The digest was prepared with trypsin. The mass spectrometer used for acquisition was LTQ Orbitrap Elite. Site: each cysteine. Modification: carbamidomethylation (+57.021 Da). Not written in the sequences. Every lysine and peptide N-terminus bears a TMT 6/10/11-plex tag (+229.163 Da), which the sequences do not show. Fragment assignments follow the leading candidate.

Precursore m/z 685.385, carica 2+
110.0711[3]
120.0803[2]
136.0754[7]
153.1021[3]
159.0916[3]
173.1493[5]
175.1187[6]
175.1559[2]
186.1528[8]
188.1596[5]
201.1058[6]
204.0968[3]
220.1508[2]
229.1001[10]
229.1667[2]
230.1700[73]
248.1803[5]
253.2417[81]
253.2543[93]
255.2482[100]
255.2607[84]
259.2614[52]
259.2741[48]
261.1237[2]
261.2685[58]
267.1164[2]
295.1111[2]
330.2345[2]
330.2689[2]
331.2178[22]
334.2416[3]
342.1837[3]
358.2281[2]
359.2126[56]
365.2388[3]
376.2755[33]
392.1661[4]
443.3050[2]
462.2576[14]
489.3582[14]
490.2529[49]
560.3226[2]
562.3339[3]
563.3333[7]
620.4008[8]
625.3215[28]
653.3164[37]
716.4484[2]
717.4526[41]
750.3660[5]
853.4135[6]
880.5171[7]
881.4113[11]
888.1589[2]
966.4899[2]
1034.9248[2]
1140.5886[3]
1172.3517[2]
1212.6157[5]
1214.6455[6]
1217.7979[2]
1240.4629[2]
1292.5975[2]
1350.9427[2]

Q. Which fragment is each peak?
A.
376.2755: y1
489.3582: y2
620.4008: y3
717.4526: y4
880.5171: y5
359.2126: b1
490.2529: b2
653.3164: b3
750.3660: b4
881.4113: b5
331.2178: a1
462.2576: a2
625.3215: a3
853.4135: a5
342.1837: int(PMI)
392.1661: int(MYP)
136.0754: imm Y
230.1700: cleaved tag

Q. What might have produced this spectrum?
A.
1. EMYPMIK 0.99

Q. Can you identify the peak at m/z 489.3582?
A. For m/z 489.3582, the assignment is y2: the last 2 residues (IK), charge 1+.

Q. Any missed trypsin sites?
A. No.

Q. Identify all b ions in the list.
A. b1, b2, b3, b4 and b5.